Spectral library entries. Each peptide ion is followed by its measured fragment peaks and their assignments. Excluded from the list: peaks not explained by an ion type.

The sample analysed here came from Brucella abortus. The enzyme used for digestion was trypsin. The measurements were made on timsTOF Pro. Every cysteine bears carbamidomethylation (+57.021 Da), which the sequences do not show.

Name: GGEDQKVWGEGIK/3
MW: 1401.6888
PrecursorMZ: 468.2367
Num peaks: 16
244.090 16 b3
341.108 11 b4-H2O
373.151 15 internal-WGE
430.173 18 internal-WGEG
446.266 16 y4
471.258 8 internal-DQKV
485.273 10 y5-H2O
503.285 100 y5
514.283 27 y9-NH3²⁺
580.309 19 y10²⁺
615.281 10 b6
635.827 28 y11-H2O²⁺
689.362 96 y6
714.350 21 b7
788.418 27 y7
916.521 23 y8
Match confidence: firm

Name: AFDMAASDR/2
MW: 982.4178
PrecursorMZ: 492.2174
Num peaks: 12
219.111 8 b2
263.104 5 internal-FD
345.138 2 internal-AASD
377.180 6 y3
430.206 4 y4-H2O
448.217 64 y4
501.232 6 y5-H2O
519.253 76 y5
650.287 37 y6
747.296 5 y7-H2O
765.318 100 y7
912.395 9 y8
Match confidence: firm

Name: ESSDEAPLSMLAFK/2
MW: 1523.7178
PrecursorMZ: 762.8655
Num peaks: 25
245.075 4 internal-DE
286.104 2 b3-H2O
316.169 2 internal-MLA
332.108 11 internal-SDE
365.219 5 y3
401.131 14 b4-H2O
403.143 12 internal-SDEA
419.140 4 b4
478.302 5 y4
489.275 2 y9²⁺
530.173 27 b5-H2O
548.182 14 b5
601.211 13 b6-H2O
609.341 4 y5
619.220 19 b6
696.373 18 y6
716.268 3 b7
753.860 2 precursor-H2O²⁺
809.458 6 y7
811.348 3 b8-H2O
829.358 3 b8
906.510 100 y8
977.543 33 y9
1106.601 2 y10
1308.645 4 y12
Match confidence: firm

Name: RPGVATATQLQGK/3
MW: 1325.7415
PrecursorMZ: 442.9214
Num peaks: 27
226.166 8 a2
282.665 8 b6-H2O²⁺
311.183 30 b3
315.169 26 y3-NH3
332.194 16 y3
370.208 16 internal-QLQ
382.254 100 a4
393.228 13 b4-NH3
410.251 71 b4
445.279 86 y4
554.342 22 a6
556.311 61 y5-NH3
564.330 70 b6-H2O
573.329 31 y5
582.337 28 b6
625.378 73 a7
635.361 6 b7-H2O
653.375 71 b7
674.380 70 y6
736.416 10 b8-H2O
745.418 42 y7
754.422 8 b8
828.450 27 y8-H2O
846.459 8 y8
864.471 35 b9-H2O
882.482 8 b9
883.477 8 b9 isotope
Match confidence: firm